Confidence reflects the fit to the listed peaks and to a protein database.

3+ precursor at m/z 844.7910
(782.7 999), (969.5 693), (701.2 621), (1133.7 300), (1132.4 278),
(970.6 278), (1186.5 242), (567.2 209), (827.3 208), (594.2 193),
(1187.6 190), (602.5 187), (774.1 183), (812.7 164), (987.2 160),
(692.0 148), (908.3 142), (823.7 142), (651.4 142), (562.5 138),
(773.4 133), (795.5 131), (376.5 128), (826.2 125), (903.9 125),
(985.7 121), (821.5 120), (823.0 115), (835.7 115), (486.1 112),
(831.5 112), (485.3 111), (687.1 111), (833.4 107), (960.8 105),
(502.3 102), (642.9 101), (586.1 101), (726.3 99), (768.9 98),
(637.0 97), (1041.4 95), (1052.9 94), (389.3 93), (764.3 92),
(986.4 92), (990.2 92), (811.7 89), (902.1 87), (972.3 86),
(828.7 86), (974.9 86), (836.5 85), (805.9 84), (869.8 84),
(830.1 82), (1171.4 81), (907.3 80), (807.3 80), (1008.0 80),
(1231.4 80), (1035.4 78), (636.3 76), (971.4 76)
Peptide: IK(tmt)QDSQGALMVYPYFGEK(tmt)
Confidence: leaning
Could also be: -
Annotation:
  782.7 b12^2
  969.5 y6
  701.2 b11^2
  1132.4 y7
  970.6 y6+i
  651.4 b10^2
  562.5 y3
  376.5 y1
  586.1 b9^2
  986.4 b15^2 or b7

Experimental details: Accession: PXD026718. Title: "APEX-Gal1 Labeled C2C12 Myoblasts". Sample source (organism): Mus musculus. The study looks for cell-surface interaction partners of the glycan binding protein galectin-1 in mouse myoblasts, since these interactions influence myogenic differentiation. A proximity labeling (APEX) galectin-1 construct biotinylated nearby proteins, which were enriched on streptavidin and quantified by TMT-multiplexed LC-MS/MS. Sample conditions: strain: C2C12; material: myoblast cells; treatment: APEX-galectin-1 proximity labeling; extract: streptavidin enrichment of biotinylated proteins. The protease used was trypsin. Fragmentation: CID; instrument: Orbitrap Fusion. Expect fragment mass errors of up to 0.5 m/z.